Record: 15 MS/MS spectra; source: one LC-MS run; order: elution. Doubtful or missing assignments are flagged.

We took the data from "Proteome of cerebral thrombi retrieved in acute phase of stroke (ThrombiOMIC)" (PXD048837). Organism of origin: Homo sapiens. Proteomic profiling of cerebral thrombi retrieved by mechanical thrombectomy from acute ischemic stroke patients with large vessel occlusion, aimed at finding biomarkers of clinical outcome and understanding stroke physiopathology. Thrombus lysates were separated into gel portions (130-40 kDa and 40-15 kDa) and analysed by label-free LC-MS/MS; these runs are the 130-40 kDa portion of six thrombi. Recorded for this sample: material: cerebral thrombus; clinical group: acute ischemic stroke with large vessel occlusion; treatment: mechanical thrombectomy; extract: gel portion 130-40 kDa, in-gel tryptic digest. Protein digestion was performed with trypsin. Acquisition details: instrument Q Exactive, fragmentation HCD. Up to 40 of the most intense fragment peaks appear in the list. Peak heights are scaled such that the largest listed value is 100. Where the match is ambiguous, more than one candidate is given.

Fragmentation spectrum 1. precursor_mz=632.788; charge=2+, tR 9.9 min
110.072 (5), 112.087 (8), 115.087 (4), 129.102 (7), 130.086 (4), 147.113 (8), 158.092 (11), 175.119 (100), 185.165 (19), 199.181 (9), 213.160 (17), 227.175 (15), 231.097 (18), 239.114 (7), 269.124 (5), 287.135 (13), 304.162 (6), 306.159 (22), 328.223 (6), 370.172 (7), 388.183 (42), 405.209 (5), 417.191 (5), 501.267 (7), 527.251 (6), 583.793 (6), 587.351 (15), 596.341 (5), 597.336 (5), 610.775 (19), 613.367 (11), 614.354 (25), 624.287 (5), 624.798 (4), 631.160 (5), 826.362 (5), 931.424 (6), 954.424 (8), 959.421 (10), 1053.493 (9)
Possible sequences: no reliable match

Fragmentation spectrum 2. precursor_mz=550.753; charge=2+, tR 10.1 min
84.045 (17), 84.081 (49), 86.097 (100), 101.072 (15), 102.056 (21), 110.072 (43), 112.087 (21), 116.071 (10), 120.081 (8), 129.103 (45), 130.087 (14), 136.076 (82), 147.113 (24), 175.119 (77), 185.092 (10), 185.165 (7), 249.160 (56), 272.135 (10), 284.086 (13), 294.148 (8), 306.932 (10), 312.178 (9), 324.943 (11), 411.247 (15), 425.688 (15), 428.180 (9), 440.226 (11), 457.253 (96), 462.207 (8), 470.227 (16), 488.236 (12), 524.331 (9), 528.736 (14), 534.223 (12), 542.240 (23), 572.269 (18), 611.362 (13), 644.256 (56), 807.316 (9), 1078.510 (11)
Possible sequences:
- YIETDPANR + a sodium ion in place of a proton (+21.982 Da) (site open): probable
Peaks accounted for: 86.097: imm L/I, 457.253: y4, 136.076: imm Y, 175.119: y1, 644.256: b5, 249.160: a2, 542.240: p-NH3(2+), 112.087: imm R-NH3, 440.226: y4-NH3, 272.135: y2-NH3, 428.180: b3

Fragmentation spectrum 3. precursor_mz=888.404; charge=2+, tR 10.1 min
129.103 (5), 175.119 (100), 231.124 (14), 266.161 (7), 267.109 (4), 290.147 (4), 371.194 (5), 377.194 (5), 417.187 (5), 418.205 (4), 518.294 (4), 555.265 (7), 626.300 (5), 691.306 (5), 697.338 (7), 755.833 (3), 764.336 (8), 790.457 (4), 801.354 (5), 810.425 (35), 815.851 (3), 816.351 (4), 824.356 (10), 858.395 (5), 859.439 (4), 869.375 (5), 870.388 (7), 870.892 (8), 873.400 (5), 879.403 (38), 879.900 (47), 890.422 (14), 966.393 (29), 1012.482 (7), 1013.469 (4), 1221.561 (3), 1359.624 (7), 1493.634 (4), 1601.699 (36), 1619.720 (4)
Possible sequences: no reliable match

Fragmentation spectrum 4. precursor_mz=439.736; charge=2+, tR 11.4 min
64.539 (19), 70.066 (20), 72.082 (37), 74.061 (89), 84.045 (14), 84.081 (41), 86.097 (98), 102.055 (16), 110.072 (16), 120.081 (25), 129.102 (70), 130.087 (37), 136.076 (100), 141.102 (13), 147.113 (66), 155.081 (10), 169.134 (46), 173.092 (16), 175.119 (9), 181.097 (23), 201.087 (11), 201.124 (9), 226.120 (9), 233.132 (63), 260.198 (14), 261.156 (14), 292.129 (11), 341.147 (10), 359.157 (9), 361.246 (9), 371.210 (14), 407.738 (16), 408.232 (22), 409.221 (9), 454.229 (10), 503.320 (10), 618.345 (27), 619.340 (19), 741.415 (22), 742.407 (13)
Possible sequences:
- M(+15.99)IDAATLK: confident
Formula: C37H67N9O13S; Share of listed intensity explained: 52%
Peaks accounted for: 86.097: imm L/I, 74.061: imm T, 129.102: y1-H2O, 147.113: y1, 233.132: a2, 84.081: imm K-NH3, 130.087: y1-NH3, 618.345: y6, 407.738: p-CH4SO(2+), 260.198: y2, 503.320: y5, 454.229: b5-CH4SO, 359.157: internal DAAT, 361.246: y3

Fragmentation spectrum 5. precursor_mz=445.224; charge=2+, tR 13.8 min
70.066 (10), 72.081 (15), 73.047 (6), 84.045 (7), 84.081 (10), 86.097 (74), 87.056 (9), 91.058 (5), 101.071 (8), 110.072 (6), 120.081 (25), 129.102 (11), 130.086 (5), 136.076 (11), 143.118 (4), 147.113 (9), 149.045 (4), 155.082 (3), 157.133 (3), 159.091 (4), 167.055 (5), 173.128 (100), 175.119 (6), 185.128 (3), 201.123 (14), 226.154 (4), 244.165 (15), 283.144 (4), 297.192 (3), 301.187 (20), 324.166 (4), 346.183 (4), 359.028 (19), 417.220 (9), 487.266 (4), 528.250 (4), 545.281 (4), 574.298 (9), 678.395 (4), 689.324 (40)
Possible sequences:
- SLDSWGPK: confident
Formula: C40H60N10O13; Share of listed intensity explained: 66%
Peaks accounted for: 173.128: a2, 86.097: imm L/I, 689.324: y6, 301.187: y3, 244.165: y2, 201.123: b2, 129.102: y1-H2O, 84.081: imm K-NH3, 70.066: imm P, 574.298: y5, 147.113: y1, 130.086: y1-NH3, 487.266: y4, 159.091: imm W, 226.154: y2-H2O, 155.082: internal GP

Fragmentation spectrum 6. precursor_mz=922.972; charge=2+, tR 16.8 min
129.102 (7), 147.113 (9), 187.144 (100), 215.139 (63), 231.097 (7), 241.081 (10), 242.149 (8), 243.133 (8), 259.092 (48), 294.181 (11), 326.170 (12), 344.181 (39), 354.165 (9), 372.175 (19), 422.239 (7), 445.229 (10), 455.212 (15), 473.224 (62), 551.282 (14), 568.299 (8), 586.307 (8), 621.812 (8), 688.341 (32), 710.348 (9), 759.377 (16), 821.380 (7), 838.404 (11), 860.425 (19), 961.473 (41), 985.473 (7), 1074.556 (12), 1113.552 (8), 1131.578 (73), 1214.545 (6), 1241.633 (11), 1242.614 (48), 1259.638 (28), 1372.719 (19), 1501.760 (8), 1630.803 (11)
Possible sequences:
- TIEEIQGLTTAHEQFK: confident
Formula: C81H129N21O28; Share of listed intensity explained: 94%
Peaks accounted for: 187.144: a2, 1131.578: y10, 215.139: b2, 473.224: b4, 259.092: internal EE, 1242.614: y11-NH3, 961.473: y8, 344.181: b3, 688.341: y5, 1259.638: y11, 860.425: y7, 1372.719: y12, 372.175: internal IEE, 759.377: y6, 455.212: b4-H2O, 551.282: y4, 1074.556: y9, 326.170: b3-H2O, 1241.633: y11-H2O, 294.181: y2, 1630.803: y14, 241.081: internal EE-H2O, 445.229: a4, 147.113: y1, 354.165: internal IEE-H2O, 1501.760: y13, 586.307: b5, 621.812: y11-NH3(2+), 243.133: internal IE, 242.149: internal IQ, 568.299: b5-H2O, 231.097: internal EE-CO, 422.239: y3, 129.102: y1-H2O

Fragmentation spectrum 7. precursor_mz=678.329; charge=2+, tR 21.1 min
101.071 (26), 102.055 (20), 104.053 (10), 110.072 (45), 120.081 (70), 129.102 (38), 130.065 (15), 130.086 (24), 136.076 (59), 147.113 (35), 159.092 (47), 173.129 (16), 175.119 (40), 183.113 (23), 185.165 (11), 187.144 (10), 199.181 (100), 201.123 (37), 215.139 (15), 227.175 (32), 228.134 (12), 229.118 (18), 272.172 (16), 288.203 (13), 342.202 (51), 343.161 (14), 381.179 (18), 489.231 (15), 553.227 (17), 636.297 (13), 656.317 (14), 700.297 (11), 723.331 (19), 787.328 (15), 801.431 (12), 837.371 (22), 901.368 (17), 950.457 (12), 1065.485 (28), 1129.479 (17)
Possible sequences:
- LLDLNSFGDSM(+15.99)K: confident
Formula: C58H94N14O21S; Share of listed intensity explained: 63%
Peaks accounted for: 199.181: a2, 120.081: imm F, 342.202: b3, 129.102: y1-H2O, 201.123: internal LD-CO, 147.113: y1, 227.175: b2, 1065.485: y10-CH4SO, 130.086: y1-NH3, 837.371: y8-CH4SO, 723.331: y7-CH4SO, 229.118: internal LD, 381.179: y3, 1129.479: y10, 901.368: y8, 553.227: y5, 787.328: y7, 489.231: y5-CH4SO, 343.161: internal DLN, 636.297: y6-CH4SO, 950.457: y9-CH4SO, 228.134: internal LN, 700.297: y6, 104.053: imm M

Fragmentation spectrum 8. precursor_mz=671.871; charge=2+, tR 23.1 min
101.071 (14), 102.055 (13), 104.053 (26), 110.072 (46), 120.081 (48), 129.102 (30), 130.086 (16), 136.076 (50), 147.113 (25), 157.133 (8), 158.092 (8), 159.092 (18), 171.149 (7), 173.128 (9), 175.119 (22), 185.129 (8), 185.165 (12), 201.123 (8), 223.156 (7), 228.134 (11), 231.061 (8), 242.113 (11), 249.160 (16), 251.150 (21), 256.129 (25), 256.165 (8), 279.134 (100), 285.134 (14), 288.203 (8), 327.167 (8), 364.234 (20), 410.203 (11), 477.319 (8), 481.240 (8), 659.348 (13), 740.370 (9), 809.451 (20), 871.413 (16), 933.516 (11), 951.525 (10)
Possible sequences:
- (+27.99)-QVATALQNLQTK: possible
Peaks accounted for: 129.102: y1-H2O, 147.113: y1, 256.129: b2, 130.086: y1-NH3, 101.071: imm Q, 228.134: a2, 410.203: b4-H2O, 327.167: b3, 481.240: b5-H2O

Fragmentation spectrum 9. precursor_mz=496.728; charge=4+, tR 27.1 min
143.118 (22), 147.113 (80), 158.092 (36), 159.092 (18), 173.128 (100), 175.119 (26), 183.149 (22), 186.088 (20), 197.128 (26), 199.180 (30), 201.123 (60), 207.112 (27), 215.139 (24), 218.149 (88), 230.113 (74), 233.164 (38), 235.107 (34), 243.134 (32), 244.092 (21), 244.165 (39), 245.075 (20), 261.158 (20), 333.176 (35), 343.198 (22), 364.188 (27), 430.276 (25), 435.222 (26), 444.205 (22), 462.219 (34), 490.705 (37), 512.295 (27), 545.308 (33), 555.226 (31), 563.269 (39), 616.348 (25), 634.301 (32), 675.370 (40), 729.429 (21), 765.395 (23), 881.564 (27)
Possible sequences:
- TQLEELEDELQATEDAK with a sodium ion in place of a proton (+21.982 Da) (unlocalised): probable
Peaks accounted for: 218.149: y2, 147.113: y1, 230.113: b2, 201.123: y2-NH3, 563.269: y5, 333.176: y3, 462.219: y4, 634.301: y6, 343.198: b3, 444.205: y4-H2O

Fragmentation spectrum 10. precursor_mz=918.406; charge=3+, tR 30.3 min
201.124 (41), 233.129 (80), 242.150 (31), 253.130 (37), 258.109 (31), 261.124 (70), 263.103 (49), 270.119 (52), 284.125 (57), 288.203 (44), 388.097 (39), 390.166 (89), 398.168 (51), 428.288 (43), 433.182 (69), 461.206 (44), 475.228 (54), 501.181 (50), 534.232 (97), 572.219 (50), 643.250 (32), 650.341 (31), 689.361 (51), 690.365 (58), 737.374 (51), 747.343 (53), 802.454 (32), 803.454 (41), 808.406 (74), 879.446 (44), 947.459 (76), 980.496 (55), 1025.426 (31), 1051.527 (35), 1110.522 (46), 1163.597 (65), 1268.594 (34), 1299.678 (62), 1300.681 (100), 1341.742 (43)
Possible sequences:
- DGSC(+71.04)SVEYIPYEAGTYSLNVTYGGH: probable
Formula: C121H173N29O43S; Share of listed intensity explained: 30%
Peaks accounted for: 534.232: y5, 390.166: internal PYE, 947.459: y9, 433.182: y4, 747.343: y7, 270.119: y3, 1110.522: y10, 461.206: internal PYEA, 1268.594: y12, 258.109: internal EAG, 1025.426: b9

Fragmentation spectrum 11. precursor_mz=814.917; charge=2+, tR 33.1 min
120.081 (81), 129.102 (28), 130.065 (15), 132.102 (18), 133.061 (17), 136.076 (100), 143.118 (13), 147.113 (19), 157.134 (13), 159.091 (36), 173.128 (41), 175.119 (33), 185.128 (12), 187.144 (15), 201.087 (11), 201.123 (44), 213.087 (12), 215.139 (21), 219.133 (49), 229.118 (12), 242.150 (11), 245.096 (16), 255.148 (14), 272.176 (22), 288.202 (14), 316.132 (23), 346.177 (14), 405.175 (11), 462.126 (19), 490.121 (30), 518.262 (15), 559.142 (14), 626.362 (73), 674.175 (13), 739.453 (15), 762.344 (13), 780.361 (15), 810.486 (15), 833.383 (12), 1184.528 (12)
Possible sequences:
- VTYTPM(+15.99)APGSYLISI: likely
Peaks accounted for: 136.076: imm Y, 219.133: y2, 201.123: b2, 173.128: a2, 316.132: internal PM(+15.99)A, 132.102: y1, 518.262: internal PGSYL, 780.361: b7, 346.177: b3-H2O, 762.344: b7-H2O, 1184.528: b11, 405.175: internal PGSY

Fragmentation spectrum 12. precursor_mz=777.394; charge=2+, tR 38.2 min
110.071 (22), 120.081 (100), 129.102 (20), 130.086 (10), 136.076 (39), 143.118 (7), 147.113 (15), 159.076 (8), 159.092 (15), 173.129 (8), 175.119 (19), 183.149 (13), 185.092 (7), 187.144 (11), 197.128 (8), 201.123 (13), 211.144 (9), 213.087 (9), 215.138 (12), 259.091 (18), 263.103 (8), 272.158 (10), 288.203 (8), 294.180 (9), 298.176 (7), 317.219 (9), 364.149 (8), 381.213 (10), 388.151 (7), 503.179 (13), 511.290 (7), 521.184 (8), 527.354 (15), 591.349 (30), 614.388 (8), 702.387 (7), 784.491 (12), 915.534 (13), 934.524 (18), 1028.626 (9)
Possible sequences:
- (+27.99)-ETFDVTLEPLSFK: possible
- ET(+27.99)FDVTLEPLSFK: unlikely
Too few site-determining ions to place the modification firmly.
Peaks accounted for for the first candidate: 120.081: imm F, 591.349: y5, 129.102: y1-H2O, 259.091: b2, 934.524: y8, 147.113: y1, 201.123: internal VT, 503.179: b4-H2O, 183.149: internal PL-CO, 215.138: internal TL, 187.144: internal TL-CO, 381.213: y3, 130.086: y1-NH3, 211.144: internal PL, 294.180: y2, 263.103: internal FD, 521.184: b4, 364.149: internal TFD, 197.128: internal TL-H2O, 173.129: internal VT-CO, 702.387: y6-H2O, 298.176: internal PLS, 388.151: b3-H2O

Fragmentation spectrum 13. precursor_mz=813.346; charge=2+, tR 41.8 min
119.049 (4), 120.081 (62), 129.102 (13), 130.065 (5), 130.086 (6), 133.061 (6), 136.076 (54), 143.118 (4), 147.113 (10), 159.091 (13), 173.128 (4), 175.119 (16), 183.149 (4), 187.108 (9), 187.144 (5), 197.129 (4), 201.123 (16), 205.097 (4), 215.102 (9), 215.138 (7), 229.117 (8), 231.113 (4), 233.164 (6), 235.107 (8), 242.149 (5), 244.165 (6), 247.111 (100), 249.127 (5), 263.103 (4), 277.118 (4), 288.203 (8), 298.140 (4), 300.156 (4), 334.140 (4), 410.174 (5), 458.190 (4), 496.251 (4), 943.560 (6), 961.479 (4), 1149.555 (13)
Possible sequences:
- DLGDGVYGFEYYPM: possible
Peaks accounted for: 247.111: y2, 120.081: imm F, 136.076: imm Y, 201.123: a2, 229.117: b2, 410.174: y3, 458.190: b5, 205.097: internal GF, 277.118: internal FE, 334.140: internal GFE

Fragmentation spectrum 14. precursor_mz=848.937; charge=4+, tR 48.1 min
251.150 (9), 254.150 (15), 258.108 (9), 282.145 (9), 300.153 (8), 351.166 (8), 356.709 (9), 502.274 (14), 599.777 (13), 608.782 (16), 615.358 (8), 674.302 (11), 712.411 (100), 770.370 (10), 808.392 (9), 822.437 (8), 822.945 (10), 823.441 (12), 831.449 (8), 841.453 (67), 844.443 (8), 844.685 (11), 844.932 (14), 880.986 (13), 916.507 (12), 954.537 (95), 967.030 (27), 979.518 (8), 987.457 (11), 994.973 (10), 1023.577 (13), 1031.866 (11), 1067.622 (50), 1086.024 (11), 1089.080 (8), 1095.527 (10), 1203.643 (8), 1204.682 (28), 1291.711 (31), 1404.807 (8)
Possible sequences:
- EGISQEALHTQMLTAVQEISHLIEPLANAAR with a sodium ion in place of a proton (+21.982 Da) (unlocalised): probable
Peaks accounted for: 712.411: y7, 954.537: y9, 841.453: y8, 1067.622: y10, 1291.711: y12, 1204.682: y11, 967.030: y18(2+), 608.782: b11(2+), 844.932: p-NH3(4+) M+1, 502.274: y5, 599.777: b11-H2O(2+), 880.986: y16(2+), 1023.577: y19(2+), 916.507: y17(2+), 823.441: y8-H2O, 987.457: b9, 674.302: b12(2+), 844.685: p-NH3(4+), 1086.024: b20-H2O(2+), 1031.866: y28(3+), 994.973: b18(2+), 822.945: y15-NH3(2+), 282.145: b3-H2O, 258.108: internal QE, 356.709: y7(2+), 251.150: internal LH, 1404.807: y13, 831.449: y15(2+), 615.358: y6, 1203.643: y22(2+), 300.153: b3

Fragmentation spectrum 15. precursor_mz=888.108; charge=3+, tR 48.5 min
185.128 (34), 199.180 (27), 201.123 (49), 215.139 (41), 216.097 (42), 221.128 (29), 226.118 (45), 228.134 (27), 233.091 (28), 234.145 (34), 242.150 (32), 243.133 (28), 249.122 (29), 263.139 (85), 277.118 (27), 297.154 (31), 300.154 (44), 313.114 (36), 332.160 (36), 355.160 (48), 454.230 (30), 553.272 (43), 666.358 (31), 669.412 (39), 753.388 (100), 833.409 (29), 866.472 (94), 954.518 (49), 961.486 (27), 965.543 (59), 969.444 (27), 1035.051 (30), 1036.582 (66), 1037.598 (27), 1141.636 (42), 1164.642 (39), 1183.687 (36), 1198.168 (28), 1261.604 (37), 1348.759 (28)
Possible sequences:
- SQEFVIPQEVMLGAGQQLFDFAAH: unlikely
Peaks accounted for: 216.097: b2, 1261.604: y12